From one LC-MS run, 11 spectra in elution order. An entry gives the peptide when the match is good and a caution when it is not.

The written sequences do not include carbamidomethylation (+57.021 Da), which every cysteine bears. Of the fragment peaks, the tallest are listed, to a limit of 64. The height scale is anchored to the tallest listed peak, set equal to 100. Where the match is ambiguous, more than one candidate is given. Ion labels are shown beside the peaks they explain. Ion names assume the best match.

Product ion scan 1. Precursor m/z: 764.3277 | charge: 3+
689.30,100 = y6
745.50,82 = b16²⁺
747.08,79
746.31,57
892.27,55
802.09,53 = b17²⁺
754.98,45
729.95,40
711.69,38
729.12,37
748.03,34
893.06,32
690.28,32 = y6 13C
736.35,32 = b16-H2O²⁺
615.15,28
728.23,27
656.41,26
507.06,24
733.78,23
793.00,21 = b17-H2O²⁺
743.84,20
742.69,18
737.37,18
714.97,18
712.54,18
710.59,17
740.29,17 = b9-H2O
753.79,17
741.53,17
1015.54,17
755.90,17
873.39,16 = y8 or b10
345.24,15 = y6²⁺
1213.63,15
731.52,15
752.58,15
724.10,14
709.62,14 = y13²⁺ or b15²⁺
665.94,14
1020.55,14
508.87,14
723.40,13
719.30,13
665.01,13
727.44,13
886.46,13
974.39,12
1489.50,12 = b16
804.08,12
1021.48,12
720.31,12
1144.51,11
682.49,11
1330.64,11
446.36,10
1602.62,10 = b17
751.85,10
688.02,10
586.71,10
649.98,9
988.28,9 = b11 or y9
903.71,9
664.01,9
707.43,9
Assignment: SLAATAADGDDEEGDALPEGACR
Chance of being right: 60%
Other contenders: none

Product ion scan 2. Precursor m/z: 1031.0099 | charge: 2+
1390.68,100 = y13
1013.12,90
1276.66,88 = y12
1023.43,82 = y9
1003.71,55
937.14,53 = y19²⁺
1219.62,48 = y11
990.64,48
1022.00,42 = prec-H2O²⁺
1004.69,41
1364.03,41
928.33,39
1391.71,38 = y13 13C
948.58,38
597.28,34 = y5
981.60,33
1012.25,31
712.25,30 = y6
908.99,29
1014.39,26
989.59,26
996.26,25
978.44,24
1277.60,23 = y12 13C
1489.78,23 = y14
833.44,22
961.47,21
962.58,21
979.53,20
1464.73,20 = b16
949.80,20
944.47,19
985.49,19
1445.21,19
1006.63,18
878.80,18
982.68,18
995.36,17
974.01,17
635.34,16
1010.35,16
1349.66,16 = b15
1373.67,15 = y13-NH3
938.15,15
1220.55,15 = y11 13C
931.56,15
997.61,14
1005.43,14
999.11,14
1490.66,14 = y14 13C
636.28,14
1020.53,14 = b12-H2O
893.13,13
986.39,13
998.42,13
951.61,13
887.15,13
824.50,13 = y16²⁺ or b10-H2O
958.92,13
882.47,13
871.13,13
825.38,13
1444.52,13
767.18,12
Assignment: STGPASAVNGPVPTIDASYEK
Chance of being right: 99%
Other contenders: none

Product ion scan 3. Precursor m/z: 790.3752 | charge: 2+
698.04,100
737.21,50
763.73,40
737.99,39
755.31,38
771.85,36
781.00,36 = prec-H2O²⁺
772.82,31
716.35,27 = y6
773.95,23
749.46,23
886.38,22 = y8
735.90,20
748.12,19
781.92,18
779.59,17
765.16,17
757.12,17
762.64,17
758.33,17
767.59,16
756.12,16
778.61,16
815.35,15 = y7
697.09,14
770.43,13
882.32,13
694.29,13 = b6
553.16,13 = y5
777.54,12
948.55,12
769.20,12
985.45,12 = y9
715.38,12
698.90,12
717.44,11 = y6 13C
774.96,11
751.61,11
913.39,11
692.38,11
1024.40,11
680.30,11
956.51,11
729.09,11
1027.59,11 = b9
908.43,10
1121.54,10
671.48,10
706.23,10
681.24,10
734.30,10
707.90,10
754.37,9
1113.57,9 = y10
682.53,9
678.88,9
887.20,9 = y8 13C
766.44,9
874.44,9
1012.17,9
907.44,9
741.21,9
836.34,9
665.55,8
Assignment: MTYAQVAVYGFSDK
Chance of being right: 90%
Other contenders: none

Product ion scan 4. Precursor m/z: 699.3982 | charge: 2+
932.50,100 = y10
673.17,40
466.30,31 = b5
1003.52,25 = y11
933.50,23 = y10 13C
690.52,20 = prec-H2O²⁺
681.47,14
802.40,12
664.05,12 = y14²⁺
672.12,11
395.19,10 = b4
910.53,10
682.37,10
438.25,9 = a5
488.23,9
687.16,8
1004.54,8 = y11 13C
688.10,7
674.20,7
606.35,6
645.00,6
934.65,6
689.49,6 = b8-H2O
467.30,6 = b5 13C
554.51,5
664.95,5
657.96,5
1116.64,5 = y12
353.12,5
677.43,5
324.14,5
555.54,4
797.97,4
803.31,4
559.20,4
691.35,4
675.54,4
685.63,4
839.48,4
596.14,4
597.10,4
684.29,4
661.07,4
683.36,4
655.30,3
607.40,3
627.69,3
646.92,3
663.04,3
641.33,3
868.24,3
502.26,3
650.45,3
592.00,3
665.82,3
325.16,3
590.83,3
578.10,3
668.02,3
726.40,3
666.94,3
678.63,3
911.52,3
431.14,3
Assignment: APLLAPGSAAFLGGR
Chance of being right: 90%
Other contenders: none

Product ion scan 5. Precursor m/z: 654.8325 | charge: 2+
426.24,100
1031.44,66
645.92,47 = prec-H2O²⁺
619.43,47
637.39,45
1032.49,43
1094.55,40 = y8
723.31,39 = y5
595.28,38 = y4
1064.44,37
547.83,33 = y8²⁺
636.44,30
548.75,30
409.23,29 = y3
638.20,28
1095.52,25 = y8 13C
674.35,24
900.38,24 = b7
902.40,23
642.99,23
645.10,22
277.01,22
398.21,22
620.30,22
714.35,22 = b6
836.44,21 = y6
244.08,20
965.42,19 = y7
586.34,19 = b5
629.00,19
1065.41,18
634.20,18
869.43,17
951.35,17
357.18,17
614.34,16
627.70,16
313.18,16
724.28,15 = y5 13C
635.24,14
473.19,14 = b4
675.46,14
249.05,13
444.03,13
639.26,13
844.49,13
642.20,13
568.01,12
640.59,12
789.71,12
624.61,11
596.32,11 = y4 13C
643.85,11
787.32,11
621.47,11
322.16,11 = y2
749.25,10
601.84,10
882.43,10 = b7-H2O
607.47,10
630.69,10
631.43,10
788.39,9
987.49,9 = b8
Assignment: TLEEIQWSFR
Chance of being right: 99%
Other contenders: none

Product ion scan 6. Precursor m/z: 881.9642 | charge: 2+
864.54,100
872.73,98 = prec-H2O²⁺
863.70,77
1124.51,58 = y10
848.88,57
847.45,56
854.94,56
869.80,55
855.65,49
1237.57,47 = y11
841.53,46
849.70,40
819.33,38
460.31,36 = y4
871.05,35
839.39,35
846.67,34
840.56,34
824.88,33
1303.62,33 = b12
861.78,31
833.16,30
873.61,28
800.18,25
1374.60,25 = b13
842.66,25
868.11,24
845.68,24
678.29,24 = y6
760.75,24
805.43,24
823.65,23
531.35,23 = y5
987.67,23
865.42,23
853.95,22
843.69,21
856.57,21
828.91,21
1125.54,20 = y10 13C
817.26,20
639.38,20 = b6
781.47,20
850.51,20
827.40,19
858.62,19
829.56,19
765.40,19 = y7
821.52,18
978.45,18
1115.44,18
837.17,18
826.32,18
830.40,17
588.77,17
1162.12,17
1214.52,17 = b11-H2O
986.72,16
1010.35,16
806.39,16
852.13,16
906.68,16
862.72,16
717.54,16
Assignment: VAEILLDEDSFAATIR
Chance of being right: 90%
Other contenders: none

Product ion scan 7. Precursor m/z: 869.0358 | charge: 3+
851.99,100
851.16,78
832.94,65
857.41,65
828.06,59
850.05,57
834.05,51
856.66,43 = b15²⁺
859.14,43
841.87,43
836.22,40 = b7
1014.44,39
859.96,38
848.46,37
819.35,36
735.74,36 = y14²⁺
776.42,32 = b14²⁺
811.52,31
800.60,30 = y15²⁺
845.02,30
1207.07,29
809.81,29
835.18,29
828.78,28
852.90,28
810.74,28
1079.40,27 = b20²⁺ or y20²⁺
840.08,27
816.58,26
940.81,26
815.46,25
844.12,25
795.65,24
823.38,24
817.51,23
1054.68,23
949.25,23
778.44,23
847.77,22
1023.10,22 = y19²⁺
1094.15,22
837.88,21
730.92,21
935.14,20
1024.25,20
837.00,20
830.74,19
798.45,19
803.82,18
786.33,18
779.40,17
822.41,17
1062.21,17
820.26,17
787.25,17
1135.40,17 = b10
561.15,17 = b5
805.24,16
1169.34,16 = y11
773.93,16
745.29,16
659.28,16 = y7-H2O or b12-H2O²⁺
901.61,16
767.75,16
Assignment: ECGTIFQGLESLTDCCGGDGTTAR
Chance of being right: 90%
Other contenders: none

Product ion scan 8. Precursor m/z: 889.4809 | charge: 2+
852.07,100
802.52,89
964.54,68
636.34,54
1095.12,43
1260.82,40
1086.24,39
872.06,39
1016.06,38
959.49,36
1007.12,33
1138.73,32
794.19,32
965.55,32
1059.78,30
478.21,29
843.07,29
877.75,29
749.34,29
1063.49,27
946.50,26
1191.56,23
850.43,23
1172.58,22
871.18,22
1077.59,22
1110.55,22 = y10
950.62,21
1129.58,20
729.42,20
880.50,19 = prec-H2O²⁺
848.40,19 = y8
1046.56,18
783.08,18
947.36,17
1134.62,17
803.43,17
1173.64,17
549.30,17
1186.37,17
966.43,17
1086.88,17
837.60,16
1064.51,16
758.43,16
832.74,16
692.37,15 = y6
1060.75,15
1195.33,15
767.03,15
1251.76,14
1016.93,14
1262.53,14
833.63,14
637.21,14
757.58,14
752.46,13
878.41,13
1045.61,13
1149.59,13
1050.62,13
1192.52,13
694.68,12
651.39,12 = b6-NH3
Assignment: LLITNLDFGVSTEDLK
Chance of being right: 90%
Other contenders: none

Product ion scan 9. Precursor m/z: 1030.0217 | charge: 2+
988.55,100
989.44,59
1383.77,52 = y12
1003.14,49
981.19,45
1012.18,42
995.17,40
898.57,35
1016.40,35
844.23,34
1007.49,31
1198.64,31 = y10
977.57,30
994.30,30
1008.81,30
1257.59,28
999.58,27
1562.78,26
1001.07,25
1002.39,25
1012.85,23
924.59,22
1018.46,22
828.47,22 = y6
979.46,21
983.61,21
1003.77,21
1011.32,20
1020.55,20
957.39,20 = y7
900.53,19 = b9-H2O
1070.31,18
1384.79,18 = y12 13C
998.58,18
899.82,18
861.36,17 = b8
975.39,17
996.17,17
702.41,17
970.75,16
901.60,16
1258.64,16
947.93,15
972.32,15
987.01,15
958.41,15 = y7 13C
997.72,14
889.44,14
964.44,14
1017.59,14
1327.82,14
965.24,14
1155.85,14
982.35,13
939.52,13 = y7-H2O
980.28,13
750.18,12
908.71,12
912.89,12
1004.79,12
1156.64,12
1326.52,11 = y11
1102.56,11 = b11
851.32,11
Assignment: SLQYALGQGAIEYEEFLK
Chance of being right: 90%
Other contenders: none

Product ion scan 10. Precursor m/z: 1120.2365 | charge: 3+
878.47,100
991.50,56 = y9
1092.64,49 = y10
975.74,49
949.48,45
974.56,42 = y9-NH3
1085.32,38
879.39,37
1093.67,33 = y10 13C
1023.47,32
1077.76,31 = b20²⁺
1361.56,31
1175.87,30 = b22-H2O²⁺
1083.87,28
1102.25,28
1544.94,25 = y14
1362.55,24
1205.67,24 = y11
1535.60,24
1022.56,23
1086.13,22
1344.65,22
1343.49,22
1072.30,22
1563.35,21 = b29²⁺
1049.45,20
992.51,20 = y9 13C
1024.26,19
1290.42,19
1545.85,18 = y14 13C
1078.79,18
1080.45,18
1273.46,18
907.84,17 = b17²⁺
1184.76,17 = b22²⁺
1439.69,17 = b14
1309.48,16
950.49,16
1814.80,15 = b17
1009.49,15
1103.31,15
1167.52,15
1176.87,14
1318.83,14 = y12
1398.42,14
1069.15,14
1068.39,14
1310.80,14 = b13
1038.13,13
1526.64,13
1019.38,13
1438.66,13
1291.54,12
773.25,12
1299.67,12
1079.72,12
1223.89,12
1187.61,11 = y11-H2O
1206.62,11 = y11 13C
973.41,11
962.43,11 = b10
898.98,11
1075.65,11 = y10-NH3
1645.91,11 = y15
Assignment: VQAHAASAILNFSENCTPEILTPYLDGIVSK
Chance of being right: 90%
Other contenders: none

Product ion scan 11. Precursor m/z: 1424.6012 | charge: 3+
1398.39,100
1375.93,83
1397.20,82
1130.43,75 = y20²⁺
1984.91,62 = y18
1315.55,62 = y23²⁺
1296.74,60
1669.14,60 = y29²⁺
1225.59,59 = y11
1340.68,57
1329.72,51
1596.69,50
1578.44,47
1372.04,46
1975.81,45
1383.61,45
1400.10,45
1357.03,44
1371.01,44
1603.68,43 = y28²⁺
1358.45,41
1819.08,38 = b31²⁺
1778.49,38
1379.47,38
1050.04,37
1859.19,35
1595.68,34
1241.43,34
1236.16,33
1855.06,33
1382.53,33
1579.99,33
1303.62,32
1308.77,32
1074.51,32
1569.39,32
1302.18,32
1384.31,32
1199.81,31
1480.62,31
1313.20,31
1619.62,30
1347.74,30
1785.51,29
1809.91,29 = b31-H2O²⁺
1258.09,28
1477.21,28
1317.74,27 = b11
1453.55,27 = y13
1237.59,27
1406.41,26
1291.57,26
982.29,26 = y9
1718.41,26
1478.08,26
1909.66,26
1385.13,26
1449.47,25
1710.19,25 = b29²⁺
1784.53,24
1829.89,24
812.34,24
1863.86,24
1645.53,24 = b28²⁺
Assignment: EGVM[+15.9949]EFLLMNHPLDCPICDQGGECDLQDQSMAFGADR
Chance of being right: 50%
Other contenders: EGVMEFLLM[+15.9949]NHPLDCPICDQGGECDLQDQSMAFGADR, 40%

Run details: The sample was digested using trypsin. The fragmentation method was CID. Fragments were measured at unit resolution, so match them within 0.5 m/z.